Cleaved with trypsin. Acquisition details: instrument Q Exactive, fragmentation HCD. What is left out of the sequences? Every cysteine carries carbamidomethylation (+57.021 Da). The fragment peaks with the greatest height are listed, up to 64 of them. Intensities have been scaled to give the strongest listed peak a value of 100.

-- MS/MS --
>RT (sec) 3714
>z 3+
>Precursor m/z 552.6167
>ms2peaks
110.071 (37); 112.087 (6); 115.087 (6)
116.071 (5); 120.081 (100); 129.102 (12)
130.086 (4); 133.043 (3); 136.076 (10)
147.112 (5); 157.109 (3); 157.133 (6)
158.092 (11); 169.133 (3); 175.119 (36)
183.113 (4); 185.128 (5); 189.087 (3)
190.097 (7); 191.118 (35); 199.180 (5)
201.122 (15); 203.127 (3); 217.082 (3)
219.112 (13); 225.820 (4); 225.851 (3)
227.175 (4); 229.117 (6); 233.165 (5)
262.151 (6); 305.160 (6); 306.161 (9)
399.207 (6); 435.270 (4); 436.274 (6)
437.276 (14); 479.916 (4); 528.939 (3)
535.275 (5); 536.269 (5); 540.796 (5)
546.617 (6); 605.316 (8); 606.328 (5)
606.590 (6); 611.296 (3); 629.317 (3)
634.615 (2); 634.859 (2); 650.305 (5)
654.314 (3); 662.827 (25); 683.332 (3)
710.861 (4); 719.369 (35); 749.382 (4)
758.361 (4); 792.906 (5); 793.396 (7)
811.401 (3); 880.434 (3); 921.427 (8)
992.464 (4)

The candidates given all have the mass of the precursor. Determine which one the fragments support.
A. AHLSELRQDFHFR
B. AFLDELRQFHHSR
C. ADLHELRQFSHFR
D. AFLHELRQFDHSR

AFLDELRQFHHSR, listed as B.

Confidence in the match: secure, 99%
Interpreted peaks: immonium H (110.071) | immonium R-NH3 (112.087) | immonium F (120.081) | y1-H2O (157.109) | y1-NH3 (158.092) | y1 (175.119) | a2 (191.118) | internal-LD-CO (201.122) | b2 (219.112) | internal-LD (229.117) | y2 (262.151) | y3 (399.207) | y11^3 (479.916) | y12^3 (528.939) | y4 (536.269) | y8^2 (540.796) | parent-H2O^3 (546.617) | y9^2 (605.316) | b10^2 (629.317) | y10-NH3^2 (654.314) | y10^2 (662.827) | y5 (683.332) | y11-NH3^2 (710.861) | y11^2 (719.369) | y12^2 (792.906) | y6-H2O (793.396) | y6 (811.401)